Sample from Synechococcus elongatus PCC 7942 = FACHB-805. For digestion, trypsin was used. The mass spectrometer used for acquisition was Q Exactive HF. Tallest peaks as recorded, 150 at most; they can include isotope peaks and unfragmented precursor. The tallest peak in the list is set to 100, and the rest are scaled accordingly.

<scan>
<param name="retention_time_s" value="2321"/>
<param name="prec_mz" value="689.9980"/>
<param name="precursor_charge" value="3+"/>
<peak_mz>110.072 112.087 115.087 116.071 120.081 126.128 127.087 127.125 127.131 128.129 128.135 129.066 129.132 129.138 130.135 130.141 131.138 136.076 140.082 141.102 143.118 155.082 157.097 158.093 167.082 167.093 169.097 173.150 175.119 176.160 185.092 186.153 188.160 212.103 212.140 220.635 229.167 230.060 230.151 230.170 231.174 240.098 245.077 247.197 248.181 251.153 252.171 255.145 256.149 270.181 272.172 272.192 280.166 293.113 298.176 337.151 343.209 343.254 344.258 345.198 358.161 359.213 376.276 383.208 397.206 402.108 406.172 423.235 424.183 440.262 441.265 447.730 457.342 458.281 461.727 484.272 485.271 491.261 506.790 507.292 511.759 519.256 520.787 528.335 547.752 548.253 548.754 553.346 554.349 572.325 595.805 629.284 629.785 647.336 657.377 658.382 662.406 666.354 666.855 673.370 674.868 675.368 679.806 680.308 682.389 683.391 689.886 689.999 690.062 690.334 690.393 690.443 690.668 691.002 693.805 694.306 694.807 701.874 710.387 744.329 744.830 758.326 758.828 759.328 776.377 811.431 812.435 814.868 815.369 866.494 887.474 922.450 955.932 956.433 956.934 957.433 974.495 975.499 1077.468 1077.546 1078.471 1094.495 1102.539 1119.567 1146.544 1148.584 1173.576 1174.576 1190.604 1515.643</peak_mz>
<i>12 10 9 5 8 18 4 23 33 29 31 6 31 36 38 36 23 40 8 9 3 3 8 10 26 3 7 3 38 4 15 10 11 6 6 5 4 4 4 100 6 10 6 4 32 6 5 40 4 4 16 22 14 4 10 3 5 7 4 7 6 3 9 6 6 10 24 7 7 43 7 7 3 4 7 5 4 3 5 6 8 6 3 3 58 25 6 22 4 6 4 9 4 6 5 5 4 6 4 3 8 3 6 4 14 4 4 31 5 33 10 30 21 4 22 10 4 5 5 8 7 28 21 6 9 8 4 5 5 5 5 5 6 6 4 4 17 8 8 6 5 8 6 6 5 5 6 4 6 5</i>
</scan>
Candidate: [+229.1629]-DRYEEGDYEELPAPR
Confidence: 99%
Competing matches: none in contention
Modifications: a TMT 6/10/11-plex tag on the N-terminus
Theoretical neutral mass: 2066.9748 Da
Cleavages seen: 12 of 14
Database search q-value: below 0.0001
Source protein: PRC-barrel domain-containing protein (Synpcc7942_2044, Q31LJ5)
Position in protein: 267-281
Precursor neutral mass: 2066.972 Da
Order not fixed by the main ion series: Y3-E4, G6-D7
Fragment assignments:
175.119: y1 +R
272.172: y2 +P
343.209: y3 +A
440.262: y4 +P
220.635: y4(2+)
553.346: y5 +L
682.389: y6 +E
811.431: y7 +E
974.495: y8 +Y
1146.544: y10 +GD
345.198: b1 +[+229.1629]-D
251.153: b2(2+) +R
397.206: b4(2+) +YE
922.450: b5 +E
461.727: b5(2+)
1094.495: b7 +GD
547.752: b7(2+)
629.284: b8(2+) +Y
693.805: b9(2+) +E
1515.643: b10 +E
758.326: b10(2+)
814.868: b11(2+) +L
158.093: y1-17
255.145: y2-17
423.235: y4-17
484.272: b2-17
647.336: b3-17
776.377: b4-17
1077.468: b7-17
689.999: parent(3+)
141.102: int PA-28
169.097: int PA
293.113: int YE
112.087: immonium R-17
136.076: immonium Y
230.170: cleaved tag
126.128: reporter
127.125: reporter
127.131: reporter
128.129: reporter
128.135: reporter
129.132: reporter
129.138: reporter
130.135: reporter
130.141: reporter
131.138: reporter
231.174: cleaved tag iso1
256.149: y2-17 iso1
441.265: y4 iso1
548.253: b7(2+) iso1
548.754: b7(2+) iso2
554.349: y5 iso1
629.785: b8(2+) iso1
683.391: y6 iso1
690.334: parent(3+) iso1
690.668: parent(3+) iso2
691.002: parent(3+) iso3
694.306: b9(2+) iso1
694.807: b9(2+) iso2
758.828: b10(2+) iso1
759.328: b10(2+) iso2
812.435: y7 iso1
815.369: b11(2+) iso1
975.499: y8 iso1
1078.471: b7-17 iso1